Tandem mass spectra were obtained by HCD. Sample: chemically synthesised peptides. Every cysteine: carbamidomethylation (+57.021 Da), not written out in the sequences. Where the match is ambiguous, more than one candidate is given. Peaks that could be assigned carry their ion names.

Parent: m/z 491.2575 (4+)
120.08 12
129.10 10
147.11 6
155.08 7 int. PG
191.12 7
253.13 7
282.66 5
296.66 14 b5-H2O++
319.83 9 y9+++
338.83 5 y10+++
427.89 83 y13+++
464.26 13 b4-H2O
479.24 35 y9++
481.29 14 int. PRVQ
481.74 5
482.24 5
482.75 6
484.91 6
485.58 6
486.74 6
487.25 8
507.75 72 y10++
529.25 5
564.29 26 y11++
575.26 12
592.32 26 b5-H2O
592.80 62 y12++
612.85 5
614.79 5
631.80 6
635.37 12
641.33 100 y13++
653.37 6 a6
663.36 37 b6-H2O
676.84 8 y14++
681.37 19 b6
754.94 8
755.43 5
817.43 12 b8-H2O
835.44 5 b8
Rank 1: EPRVQAPGLGPCGRPASGR, probability 90%
Share of listed intensity explained: 79%
Cleavages seen: 6 of 18